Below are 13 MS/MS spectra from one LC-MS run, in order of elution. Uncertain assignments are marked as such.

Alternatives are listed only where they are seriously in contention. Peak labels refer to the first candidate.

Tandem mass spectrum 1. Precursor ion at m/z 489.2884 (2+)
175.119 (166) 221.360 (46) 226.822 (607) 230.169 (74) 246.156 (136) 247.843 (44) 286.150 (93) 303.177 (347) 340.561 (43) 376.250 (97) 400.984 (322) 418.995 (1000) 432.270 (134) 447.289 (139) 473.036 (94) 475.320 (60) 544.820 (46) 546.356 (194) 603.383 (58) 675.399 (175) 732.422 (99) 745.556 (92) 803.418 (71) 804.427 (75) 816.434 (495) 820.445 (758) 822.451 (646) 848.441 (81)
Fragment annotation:
| m/z | ion |
|---|---|
| 175.119 | y1 +R |
| 246.156 | y2 +A |
| 303.177 | y3 +G |
| 376.250 | b1 +[TMTpro]-A |
| 447.289 | b2 +A |
| 675.399 | b4 +LD |
| 732.422 | b5 +G |
| 286.150 | y3-NH3 |
Suggested sequence: [TMTpro]-AALDGAR (medium)

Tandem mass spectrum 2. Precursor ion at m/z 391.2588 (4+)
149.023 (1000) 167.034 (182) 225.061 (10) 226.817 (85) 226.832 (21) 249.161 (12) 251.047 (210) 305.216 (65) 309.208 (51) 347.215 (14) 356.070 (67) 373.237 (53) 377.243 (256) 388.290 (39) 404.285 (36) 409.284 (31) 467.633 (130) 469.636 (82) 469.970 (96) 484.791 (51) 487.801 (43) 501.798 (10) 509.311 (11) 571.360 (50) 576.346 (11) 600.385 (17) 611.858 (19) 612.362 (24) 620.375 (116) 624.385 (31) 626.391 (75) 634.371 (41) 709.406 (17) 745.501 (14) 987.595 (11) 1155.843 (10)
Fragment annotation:
| m/z | ion |
|---|---|
| 409.284 | y4^2+ |
| 404.285 | b1 +[TMTpro]-V |
| 309.208 | b3^2+ +GR |
| 373.237 | b4^2+ +Q |
| 571.360 | y7-NH3^2+ |
| 600.385 | b3-NH3 |
| 305.216 | intact tag |
Suggested sequence: [TMTpro]-VGRQPLRK[TMTpro] (low)

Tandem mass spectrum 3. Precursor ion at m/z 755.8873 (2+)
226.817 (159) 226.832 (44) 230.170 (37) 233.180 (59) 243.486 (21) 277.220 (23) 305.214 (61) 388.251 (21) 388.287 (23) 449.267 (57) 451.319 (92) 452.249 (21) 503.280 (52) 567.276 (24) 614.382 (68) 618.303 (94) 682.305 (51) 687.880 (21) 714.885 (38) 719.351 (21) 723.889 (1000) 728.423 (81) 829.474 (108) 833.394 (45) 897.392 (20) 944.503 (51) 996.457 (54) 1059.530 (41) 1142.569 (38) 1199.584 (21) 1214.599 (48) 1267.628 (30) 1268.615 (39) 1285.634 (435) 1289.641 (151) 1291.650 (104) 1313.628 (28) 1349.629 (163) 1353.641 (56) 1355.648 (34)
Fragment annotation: no assignments
Suggested sequence: none found

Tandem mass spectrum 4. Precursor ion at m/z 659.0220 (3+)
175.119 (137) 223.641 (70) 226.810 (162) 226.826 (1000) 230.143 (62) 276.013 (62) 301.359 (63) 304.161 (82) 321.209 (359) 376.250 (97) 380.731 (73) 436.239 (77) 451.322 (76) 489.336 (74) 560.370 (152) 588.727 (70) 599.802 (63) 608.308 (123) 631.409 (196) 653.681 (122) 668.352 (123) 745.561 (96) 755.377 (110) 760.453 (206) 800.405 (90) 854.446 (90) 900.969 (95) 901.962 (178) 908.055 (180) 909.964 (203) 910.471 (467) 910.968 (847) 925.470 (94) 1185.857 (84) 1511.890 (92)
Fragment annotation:
| m/z | ion |
|---|---|
| 175.119 | y1 +R |
| 230.143 | y3^2+ +QR |
| 436.239 | y7^2+ |
| 608.308 | y10^2+ +QSE |
| 800.405 | y14^2+ |
| 376.250 | b1 +[TMTpro]-A |
| 489.336 | b2 +L |
| 560.370 | b3 +A |
| 631.409 | b4 +A |
| 760.453 | b5 +E |
| 900.969 | b14^2+ |
| 668.352 | y5-NH3 |
| 755.377 | y6-NH3 |
| 854.446 | y7-NH3 |
| 599.802 | y10-NH3^2+ |
Suggested sequence: [TMTpro]-ALAAEQSEVSPEQRR (high)
Elemental formula: C76[13C]7H140N24[15N]2O29
Mass error: -0.7 ppm
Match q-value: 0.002

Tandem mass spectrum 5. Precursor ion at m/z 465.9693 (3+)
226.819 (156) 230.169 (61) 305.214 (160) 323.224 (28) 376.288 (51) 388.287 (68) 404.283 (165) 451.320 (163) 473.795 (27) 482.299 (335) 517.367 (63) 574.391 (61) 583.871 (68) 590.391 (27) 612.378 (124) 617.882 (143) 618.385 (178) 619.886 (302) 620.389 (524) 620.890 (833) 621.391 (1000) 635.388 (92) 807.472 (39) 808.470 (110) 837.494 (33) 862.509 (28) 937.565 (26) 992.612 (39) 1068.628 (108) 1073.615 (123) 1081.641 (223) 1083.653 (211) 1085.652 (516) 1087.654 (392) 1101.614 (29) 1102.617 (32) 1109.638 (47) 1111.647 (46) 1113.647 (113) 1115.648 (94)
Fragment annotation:
| m/z | ion |
|---|---|
| 451.320 | y1 +K[TMTpro] |
| 992.612 | y6 |
| 404.283 | b1 +[TMTpro]-V |
| 517.367 | b2 +L |
| 574.391 | b3 +G |
| 590.391 | y2-NH3 |
| 862.509 | y5-NH3 |
| 376.288 | a1 |
| 305.214 | intact tag |
Suggested sequence: [TMTpro]-VLGNTRK[TMTpro] (low)

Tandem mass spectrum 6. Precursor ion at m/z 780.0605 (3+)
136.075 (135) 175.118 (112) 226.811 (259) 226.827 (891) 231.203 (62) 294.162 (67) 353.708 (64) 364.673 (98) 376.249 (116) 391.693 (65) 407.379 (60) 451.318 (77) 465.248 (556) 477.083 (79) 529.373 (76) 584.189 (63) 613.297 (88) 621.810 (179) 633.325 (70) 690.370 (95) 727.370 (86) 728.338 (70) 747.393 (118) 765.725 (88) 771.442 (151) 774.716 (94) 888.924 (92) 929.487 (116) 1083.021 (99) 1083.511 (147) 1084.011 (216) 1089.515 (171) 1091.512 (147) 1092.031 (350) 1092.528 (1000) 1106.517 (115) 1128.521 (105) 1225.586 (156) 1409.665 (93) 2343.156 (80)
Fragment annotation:
| m/z | ion |
|---|---|
| 175.118 | y1 +R |
| 929.487 | y8 |
| 465.248 | y8^2+ |
| 621.810 | y11^2+ +PTD |
| 888.924 | y16^2+ |
| 376.249 | b1 +[TMTpro]-A |
| 690.370 | b4 +GEQ |
| 747.393 | b5 +G |
| 728.338 | y6-NH3 |
| 364.673 | y6-NH3^2+ |
| 1225.586 | y11-NH3 |
| 613.297 | y11-NH3^2+ |
| 136.075 | imm. Y |
Suggested sequence: [TMTpro]-AGEQGYSVPTDAINRGNER (fairly high)
Elemental formula: C91[13C]7H157N29[15N]2O35
Mass error: -1.6 ppm
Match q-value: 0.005

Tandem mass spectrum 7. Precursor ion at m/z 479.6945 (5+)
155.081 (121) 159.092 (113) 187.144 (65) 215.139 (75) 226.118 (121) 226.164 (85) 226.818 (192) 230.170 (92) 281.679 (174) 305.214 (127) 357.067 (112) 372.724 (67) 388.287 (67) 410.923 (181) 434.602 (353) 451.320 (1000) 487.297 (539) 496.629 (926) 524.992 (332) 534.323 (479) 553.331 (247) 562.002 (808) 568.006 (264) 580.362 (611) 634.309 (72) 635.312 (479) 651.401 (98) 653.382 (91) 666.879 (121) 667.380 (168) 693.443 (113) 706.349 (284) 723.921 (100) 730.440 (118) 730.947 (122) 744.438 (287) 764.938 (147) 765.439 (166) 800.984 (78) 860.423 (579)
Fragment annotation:
| m/z | ion |
|---|---|
| 451.320 | y1 +K[TMTpro] |
| 226.164 | y1^2+ |
| 580.362 | y2 +E |
| 693.443 | y3 +L |
| 410.923 | b5^3+ |
| 651.401 | b6^2+ +A |
| 434.602 | b6^3+ |
| 744.438 | b7^2+ +W |
| 496.629 | b7^3+ |
| 800.984 | b8^2+ +I |
| 534.323 | b8^3+ |
| 568.006 | b9^3+ +T |
| 281.679 | y2-H2O^2+ |
| 187.144 | IT-CO internal |
| 215.139 | IT internal |
| 159.092 | imm. W |
| 305.214 | intact tag |
Suggested sequence: [TMTpro]-AK[TMTpro]RHEAWITLEK[TMTpro] (medium)

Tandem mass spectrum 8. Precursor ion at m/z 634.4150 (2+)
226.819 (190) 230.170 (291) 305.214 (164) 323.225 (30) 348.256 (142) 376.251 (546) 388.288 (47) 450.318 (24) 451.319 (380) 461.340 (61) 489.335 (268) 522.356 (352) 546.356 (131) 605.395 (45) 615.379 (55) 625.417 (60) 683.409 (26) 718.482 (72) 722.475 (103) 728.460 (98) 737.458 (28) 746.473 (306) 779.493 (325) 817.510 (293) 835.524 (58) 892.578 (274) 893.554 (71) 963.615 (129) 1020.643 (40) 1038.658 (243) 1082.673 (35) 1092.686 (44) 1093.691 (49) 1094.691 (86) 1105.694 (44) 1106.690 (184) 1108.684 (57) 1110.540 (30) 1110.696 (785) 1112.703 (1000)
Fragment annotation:
| m/z | ion |
|---|---|
| 451.319 | y1 +K[TMTpro] |
| 522.356 | y2 +A |
| 722.475 | y4 +SI |
| 779.493 | y5 +G |
| 892.578 | y6 +L |
| 376.251 | b1 +[TMTpro]-A |
| 489.335 | b2 +L |
| 546.356 | b3 +G |
| 746.473 | b5 +SI |
| 817.510 | b6 +A |
| 615.379 | b4-H2O |
| 728.460 | b5-H2O |
| 348.256 | a1 |
| 461.340 | a2 |
| 718.482 | a5 |
| 305.214 | intact tag |
Suggested sequence: [TMTpro]-ALGSIAK[TMTpro] (medium)

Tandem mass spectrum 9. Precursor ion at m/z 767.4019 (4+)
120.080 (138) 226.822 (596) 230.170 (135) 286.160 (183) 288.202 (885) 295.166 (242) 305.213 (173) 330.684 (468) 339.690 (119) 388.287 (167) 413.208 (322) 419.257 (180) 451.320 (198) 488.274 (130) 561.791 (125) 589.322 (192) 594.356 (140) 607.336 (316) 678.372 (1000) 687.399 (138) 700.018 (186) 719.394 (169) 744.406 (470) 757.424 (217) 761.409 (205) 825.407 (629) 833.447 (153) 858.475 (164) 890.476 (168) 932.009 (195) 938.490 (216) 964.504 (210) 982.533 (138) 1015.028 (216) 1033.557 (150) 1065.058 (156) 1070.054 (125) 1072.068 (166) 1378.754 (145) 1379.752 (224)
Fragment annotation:
| m/z | ion |
|---|---|
| 288.202 | y2 +LR |
| 744.406 | y6 |
| 719.394 | y9^2+ +NM[Oxidation]K[TMTpro] |
| 833.447 | y11^2+ +EV |
| 890.476 | y12^2+ +N |
| 1065.058 | y15^2+ +TTF |
| 419.257 | b1 +[TMTpro]-N |
| 607.336 | b3 +ST |
| 678.372 | b4 +A |
| 825.407 | b5 +M[Oxidation] |
| 938.490 | b6 +L |
| 687.399 | y9-CH4SO^2+ |
| 858.475 | y12-CH4SO^2+ |
| 488.274 | b2-H2O |
| 589.322 | b3-H2O |
| 761.409 | b5-CH4SO |
| 120.080 | imm. F |
| 305.213 | intact tag |
Suggested sequence: [TMTpro]-NSTAM[Oxidation]LTTFNEVNM[Oxidation]K[TMTpro]PIMDLR (high)
Elemental formula: C119[13C]14H222N30[15N]4O41S3
Mass error: -2.0 ppm
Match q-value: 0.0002

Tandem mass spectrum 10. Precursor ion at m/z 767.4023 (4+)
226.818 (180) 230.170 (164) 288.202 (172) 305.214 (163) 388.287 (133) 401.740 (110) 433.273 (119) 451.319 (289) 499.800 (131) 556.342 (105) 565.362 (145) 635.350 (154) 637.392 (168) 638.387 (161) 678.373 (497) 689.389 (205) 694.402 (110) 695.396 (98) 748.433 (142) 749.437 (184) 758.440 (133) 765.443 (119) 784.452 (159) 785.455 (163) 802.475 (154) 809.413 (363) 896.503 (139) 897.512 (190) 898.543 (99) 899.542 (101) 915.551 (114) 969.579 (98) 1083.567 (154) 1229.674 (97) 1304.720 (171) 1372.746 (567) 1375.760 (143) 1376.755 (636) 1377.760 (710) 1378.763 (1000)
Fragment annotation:
| m/z | ion |
|---|---|
| 288.202 | y2 +LR |
| 678.373 | b4 |
| 809.413 | b5 +M |
| 305.214 | intact tag |
Suggested sequence: [TMTpro]-NSTAMLTTFNEVNM[Oxidation]K[TMTpro]PIM[Oxidation]DLR (low)

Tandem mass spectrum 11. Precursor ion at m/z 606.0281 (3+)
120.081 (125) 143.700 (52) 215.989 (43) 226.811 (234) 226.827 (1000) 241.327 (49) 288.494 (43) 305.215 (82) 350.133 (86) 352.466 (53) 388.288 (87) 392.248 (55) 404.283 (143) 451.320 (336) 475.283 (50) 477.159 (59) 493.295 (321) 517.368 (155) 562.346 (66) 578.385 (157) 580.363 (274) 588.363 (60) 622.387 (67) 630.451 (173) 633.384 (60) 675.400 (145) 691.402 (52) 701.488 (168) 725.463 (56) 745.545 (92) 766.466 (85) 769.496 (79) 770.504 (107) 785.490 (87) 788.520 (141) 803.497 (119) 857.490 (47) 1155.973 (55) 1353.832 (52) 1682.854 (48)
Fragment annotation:
| m/z | ion |
|---|---|
| 451.320 | y1 +K[TMTpro] |
| 580.363 | y2 +E |
| 766.466 | y4 +SV |
| 404.283 | b1 +[TMTpro]-V |
| 517.368 | b2 +L |
| 630.451 | b3 +L |
| 701.488 | b4 +A |
| 788.520 | b5 +S |
| 562.346 | y2-H2O |
| 770.504 | b5-H2O |
| 350.133 | SFD internal |
| 120.081 | imm. F |
| 305.215 | intact tag |
Suggested sequence: [TMTpro]-VLLASFDSVEK[TMTpro] (high)
Elemental formula: C71[13C]14H140N14[15N]4O24
Mass error: -0.8 ppm
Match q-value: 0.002

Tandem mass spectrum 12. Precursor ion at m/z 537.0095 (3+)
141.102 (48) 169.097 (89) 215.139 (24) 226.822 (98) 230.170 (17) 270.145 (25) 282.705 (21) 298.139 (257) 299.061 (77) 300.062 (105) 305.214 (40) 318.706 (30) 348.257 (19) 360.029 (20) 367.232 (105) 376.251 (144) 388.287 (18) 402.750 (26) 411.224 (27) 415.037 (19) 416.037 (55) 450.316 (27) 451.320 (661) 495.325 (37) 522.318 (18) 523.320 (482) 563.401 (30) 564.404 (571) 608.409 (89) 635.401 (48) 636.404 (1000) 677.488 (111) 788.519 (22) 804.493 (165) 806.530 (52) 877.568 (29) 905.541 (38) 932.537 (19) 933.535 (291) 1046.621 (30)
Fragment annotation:
| m/z | ion |
|---|---|
| 451.320 | y1 +K[TMTpro] |
| 564.404 | y2 +L |
| 282.705 | y2^2+ |
| 677.488 | y3 +L |
| 932.537 | b6 |
| 788.519 | y4-NH3 |
| 305.214 | intact tag |
Suggested sequence: [TMTpro]-LSDIAQLLK[TMTpro] (low); or [TMTpro]-IRTQELIK[TMTpro] (very low)

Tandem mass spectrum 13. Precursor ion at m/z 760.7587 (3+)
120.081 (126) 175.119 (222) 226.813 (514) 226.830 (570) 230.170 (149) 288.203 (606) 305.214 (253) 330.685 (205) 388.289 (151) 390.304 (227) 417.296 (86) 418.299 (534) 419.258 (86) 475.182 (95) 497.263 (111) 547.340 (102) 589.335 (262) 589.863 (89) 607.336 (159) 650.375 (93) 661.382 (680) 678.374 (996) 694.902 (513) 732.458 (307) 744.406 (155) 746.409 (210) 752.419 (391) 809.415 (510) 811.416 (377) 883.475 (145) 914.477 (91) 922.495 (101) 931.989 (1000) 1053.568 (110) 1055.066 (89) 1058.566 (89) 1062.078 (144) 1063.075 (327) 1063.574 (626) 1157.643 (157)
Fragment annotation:
| m/z | ion |
|---|---|
| 175.119 | y1 +R |
| 288.203 | y2 +L |
| 589.335 | y5 +PGF |
| 694.902 | y13^2+ |
| 752.419 | y14^2+ +D |
| 883.475 | y16^2+ +FD |
| 931.989 | y17^2+ +P |
| 418.299 | b1 +[TMTpro]-I |
| 1053.568 | b17^2+ |
| 1157.643 | y11-NH3 |
| 390.304 | a1 |
| 475.182 | PFDD internal |
| 120.081 | imm. F |
| 305.214 | intact tag |
Suggested sequence: [TMTpro]-IPFDDTLGSLTARPGFLR (fairly high)
Elemental formula: C98[13C]7H167N25[15N]2O29
Mass error: -2.4 ppm
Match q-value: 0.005
Likely co-fragmented peptide: [TMTpro]-NSTAMLTTFNEVNMK[TMTpro]PIMDLR, charge 4, m/z 759.40; its peaks: b3 607.336, b4 678.374, y6 744.406, b5 809.415, b6 922.495

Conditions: The proteins were cleaved with trypsin. Source instrument: Orbitrap Fusion Lumos.